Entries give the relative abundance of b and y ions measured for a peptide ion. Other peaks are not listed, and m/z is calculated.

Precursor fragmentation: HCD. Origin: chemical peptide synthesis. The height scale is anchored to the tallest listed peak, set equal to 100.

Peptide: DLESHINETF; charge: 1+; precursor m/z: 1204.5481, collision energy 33
[229.118 7] b(2); [267.134 1] y(2); [358.161 6] b(3);
[445.193 6] b(4); [582.252 100] b(5); [695.336 49] b(6);
[760.362 12] y(6); [809.379 21] b(7); [847.394 7] y(7);
[938.421 21] b(8); [1039.469 5] b(9)

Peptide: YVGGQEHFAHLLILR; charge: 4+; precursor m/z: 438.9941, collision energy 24
[175.119 2] y(1); [263.139 6] b(2); [288.203 2] y(2);
[314.231 1] y(5) 2+; [382.761 2] y(6) 2+; [401.287 7] y(3);
[459.598 2] y(11) 3+; [478.605 6] y(12) 3+; [491.813 4] y(8) 2+;
[497.612 100] y(13) 3+; [514.371 14] y(4); [530.635 20] y(14) 3+;
[560.343 6] y(9) 2+; [563.757 2] b(10) 2+; [624.864 4] y(10) 2+;
[627.455 8] y(5); [717.404 2] y(12) 2+; [745.915 9] y(13) 2+;
[835.551 1] y(7)

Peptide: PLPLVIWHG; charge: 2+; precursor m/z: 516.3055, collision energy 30
[211.144 72] b(2); [213.098 27] y(2); [308.197 2] b(3);
[399.178 30] y(3); [411.237 100] y(7) 2+; [421.281 1] b(4);
[467.779 6] y(8) 2+; [512.262 20] y(4); [520.349 1] b(5);
[611.330 37] y(5); [633.433 1] b(6); [724.414 16] y(6);
[821.467 88] y(7); [934.551 3] y(8)

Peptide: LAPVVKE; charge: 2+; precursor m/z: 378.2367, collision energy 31
[148.060 12] y(1); [185.128 25] b(2); [276.155 69] y(2);
[286.176 100] y(5) 2+; [375.224 49] y(3); [474.292 30] y(4);
[571.345 37] y(5); [642.382 5] y(6)

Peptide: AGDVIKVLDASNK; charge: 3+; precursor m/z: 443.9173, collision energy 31
[129.066 51] b(2); [147.113 22] y(1); [244.093 54] b(3);
[261.156 29] y(2); [343.161 16] b(4); [348.188 32] y(3);
[419.225 60] y(4); [437.753 40] y(8) 2+; [456.245 5] b(5);
[494.295 26] y(9) 2+; [534.252 64] y(5); [543.830 11] y(10) 2+;
[584.340 6] b(6); [601.343 20] y(11) 2+; [629.854 43] y(12) 2+;
[647.336 73] y(6); [683.409 20] b(7); [746.404 100] y(7);
[874.499 61] y(8); [911.520 3] b(9); [987.583 15] y(9)

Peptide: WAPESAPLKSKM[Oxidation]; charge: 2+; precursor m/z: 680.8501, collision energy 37
[166.053 31] y(1); [258.124 18] b(2); [294.148 15] y(2);
[360.210 9] y(6) 2+; [381.180 27] y(3); [395.728 2] y(7) 2+;
[439.244 2] y(8) 2+; [503.766 5] y(9) 2+; [509.275 29] y(4);
[534.280 5] b(10) 2+; [552.292 43] y(10) 2+; [587.810 2] y(11) 2+;
[622.359 7] y(5); [719.412 100] y(6); [790.449 20] y(7);
[877.481 47] y(8); [1006.524 19] y(9); [1103.577 20] y(10)

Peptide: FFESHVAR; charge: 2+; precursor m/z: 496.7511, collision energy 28
[175.119 5] y(1); [241.645 3] y(4) 2+; [246.156 8] y(2);
[285.161 8] y(5) 2+; [295.144 28] b(2); [345.224 11] y(3);
[349.683 14] y(6) 2+; [423.217 46] y(7) 2+; [424.187 6] b(3);
[482.283 17] y(4); [511.219 2] b(4); [569.315 47] y(5);
[648.278 3] b(5); [698.358 100] y(6); [747.346 3] b(6);
[818.383 2] b(7); [845.426 21] y(7)

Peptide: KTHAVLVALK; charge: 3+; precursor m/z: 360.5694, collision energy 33
[147.113 100] y(1); [184.108 5] b(3) 2+; [219.627 6] b(4) 2+;
[260.197 63] y(2); [269.161 6] b(5) 2+; [325.703 9] b(6) 2+;
[331.234 56] y(3); [367.209 20] b(3); [375.237 5] b(7) 2+;
[425.779 5] y(8) 2+; [430.302 41] y(4); [438.246 30] b(4);
[537.314 12] b(5); [543.386 24] y(5); [642.455 4] y(6);
[650.398 15] b(6); [713.492 9] y(7); [749.467 5] b(7)

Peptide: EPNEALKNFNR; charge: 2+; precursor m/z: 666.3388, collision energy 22
[175.119 7] y(1); [289.162 4] y(2); [341.146 2] b(3);
[436.230 7] y(3); [470.188 6] b(4); [496.270 2] y(8) 2+;
[541.225 7] b(5); [550.273 29] y(4); [553.291 28] y(9) 2+;
[601.817 100] y(10) 2+; [654.309 8] b(6); [678.368 28] y(5);
[791.452 22] y(6); [862.489 17] y(7); [991.532 2] y(8);
[1105.575 5] y(9)